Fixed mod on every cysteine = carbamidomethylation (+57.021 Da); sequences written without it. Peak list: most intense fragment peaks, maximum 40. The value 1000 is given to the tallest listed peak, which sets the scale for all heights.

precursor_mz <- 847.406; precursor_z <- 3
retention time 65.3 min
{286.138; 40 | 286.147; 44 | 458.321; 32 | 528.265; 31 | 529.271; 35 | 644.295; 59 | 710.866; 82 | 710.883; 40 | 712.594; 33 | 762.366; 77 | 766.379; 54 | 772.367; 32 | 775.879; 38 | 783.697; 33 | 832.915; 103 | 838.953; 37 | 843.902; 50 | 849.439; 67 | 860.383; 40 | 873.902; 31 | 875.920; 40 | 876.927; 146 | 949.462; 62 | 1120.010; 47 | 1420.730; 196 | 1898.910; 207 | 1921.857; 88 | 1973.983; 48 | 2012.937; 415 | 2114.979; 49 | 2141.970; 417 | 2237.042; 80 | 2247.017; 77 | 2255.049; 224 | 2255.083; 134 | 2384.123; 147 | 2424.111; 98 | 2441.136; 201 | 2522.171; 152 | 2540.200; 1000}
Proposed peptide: VGELEDFSNEPHSLHTEPIDFK - 99%
Calculated monoisotopic mass: 2539.1867 Da
Bonds covered: 11 of 21
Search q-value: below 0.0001
Source protein: Complement component 6, duplicate 2 (LOC116034818, A0A8D0AK54)
Precursor neutral mass: 2539.196 Da
Residues the ladder does not order: S8-E10, P11-H15, T16-E17, P18-D20, F21-K22
Fragment annotation: {"849.439": "y7", "1420.730": "y12", "710.866": "y12++", "875.920": "y15++", "949.462": "y16++", "2012.937": "y17", "2141.970": "y18", "2255.049": "y19", "2384.123": "y20", "2441.136": "y21", "286.138": "b3", "528.265": "b5", "1921.857": "b17", "2247.017": "b20", "766.379": "y13-H2O++", "2237.042": "y19-H2O", "2424.111": "y21-NH3", "772.367": "b7-H2O", "2114.979": "b19-NH3", "2540.200": "p"}

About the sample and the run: Proteolysis: trypsin. Instrument | timsTOF Pro.